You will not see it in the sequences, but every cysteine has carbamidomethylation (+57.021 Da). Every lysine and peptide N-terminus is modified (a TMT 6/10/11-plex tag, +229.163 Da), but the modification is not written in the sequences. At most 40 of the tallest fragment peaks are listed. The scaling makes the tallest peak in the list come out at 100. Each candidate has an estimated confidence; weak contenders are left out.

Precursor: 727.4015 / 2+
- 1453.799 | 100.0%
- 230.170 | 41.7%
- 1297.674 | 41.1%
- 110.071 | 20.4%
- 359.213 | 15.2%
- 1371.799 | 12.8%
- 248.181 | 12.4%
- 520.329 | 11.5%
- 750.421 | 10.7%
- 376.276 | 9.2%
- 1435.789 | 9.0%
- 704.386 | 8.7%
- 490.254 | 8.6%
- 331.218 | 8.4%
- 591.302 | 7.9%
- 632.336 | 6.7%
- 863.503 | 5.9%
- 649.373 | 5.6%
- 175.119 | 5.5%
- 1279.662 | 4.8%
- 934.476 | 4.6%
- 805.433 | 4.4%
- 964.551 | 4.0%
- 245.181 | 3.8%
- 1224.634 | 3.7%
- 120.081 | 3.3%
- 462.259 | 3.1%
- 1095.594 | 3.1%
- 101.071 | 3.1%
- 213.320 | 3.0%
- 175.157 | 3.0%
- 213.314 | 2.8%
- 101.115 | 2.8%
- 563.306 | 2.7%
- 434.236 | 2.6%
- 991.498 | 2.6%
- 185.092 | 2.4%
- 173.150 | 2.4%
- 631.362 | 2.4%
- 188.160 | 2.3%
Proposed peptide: EMTLTEGSK
Confidence: confident
Modifications: only the fixed ones; Monoisotopic mass: 1452.7900 Da; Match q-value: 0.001; Source protein: Enoyl-CoA hydratase, mitochondrial (ECHS1, P30084); Protein positions: 249-257; Species: Homo sapiens; Neutral mass: 1452.788 Da; Order not shown by the fragments: none
Peak labels:
- 1453.799 | 100.0% precursor
- 230.170 | 41.7% intact tag
- 1297.674 | 41.1% ?
- 110.071 | 20.4% ?
- 359.213 | 15.2% b1
- 1371.799 | 12.8% ?
- 248.181 | 12.4% ?
- 520.329 | 11.5% y3
- 750.421 | 10.7% y5
- 376.276 | 9.2% y1
- 1435.789 | 9.0% ?
- 704.386 | 8.7% b4
- 490.254 | 8.6% b2
- 331.218 | 8.4% a1
- 591.302 | 7.9% b3
- 632.336 | 6.7% ?
- 863.503 | 5.9% y6
- 649.373 | 5.6% y4
- 175.119 | 5.5% ?
- 1279.662 | 4.8% ?
- 934.476 | 4.6% b6
- 805.433 | 4.4% b5
- 964.551 | 4.0% y7
- 245.181 | 3.8% ?
- 1224.634 | 3.7% ?
- 120.081 | 3.3% ?
- 462.259 | 3.1% a2
- 1095.594 | 3.1% y8
- 101.071 | 3.1% ?
- 213.320 | 3.0% ?
- 175.157 | 3.0% ?
- 213.314 | 2.8% ?
- 101.115 | 2.8% ?
- 563.306 | 2.7% a3
- 434.236 | 2.6% ?
- 991.498 | 2.6% b7
- 185.092 | 2.4% ?
- 173.150 | 2.4% ?
- 631.362 | 2.4% y4-H2O
- 188.160 | 2.3% ?

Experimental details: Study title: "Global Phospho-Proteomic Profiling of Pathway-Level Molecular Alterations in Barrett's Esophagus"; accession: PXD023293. The origin of the sample is Homo sapiens. Conditions of this sample: material: esophageal biopsy; multiplexed: Barrett's esophagus, paired adjacent normal and non-Barrett's control biopsies. Peptides were generated by digestion with trypsin. Which instrument? Q Exactive HF-X. The peak lists were processed by MaxQuant, which moves fragments of known charge to their 1+ m/z.